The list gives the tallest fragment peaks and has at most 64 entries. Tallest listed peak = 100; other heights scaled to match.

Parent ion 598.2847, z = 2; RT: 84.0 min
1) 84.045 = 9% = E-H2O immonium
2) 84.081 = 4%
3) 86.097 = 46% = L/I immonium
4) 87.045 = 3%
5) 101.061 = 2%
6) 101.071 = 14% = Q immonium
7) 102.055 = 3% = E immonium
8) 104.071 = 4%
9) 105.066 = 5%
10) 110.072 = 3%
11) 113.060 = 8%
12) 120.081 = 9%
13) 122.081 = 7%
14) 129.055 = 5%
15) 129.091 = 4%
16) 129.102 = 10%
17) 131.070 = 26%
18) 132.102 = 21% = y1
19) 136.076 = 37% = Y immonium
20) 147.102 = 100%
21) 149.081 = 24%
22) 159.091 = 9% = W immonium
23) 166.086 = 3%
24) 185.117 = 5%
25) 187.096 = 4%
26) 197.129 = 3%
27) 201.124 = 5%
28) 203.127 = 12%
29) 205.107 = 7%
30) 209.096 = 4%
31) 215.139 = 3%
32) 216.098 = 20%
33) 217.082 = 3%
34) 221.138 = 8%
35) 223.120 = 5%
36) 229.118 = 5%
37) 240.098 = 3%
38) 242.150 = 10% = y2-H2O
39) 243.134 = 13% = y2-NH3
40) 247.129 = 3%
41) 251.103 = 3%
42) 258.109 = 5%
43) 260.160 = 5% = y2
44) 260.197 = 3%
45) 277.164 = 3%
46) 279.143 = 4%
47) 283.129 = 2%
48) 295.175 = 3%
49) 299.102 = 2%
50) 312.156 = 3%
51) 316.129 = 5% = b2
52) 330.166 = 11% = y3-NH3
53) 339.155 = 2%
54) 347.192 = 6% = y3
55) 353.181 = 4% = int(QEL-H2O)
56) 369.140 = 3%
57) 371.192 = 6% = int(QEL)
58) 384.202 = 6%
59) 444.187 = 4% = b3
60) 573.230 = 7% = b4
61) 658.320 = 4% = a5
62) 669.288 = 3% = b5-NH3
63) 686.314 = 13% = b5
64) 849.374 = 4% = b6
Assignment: WEQELYSQL (almost certain, 99%)
Modified residues: none
Molecular formula: C55H78N12O18
Precursor mass error: -0.7 ppm
Explained intensity: 40%
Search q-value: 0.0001
Protein: Actin nucleation-promoting factor WAS (WAS, P42768)
Residues: 97-105
Species: Homo sapiens

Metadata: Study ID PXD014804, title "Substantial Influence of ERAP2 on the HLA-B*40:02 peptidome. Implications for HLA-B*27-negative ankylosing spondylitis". Sample origin: Homo sapiens. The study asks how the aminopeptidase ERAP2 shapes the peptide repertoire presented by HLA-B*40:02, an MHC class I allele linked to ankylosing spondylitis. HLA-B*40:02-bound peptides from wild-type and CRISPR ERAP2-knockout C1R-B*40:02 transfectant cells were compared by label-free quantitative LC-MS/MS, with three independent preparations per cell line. The peptides went into the measurement without being digested by a protease. Data were collected with HCD fragmentation on Q Exactive.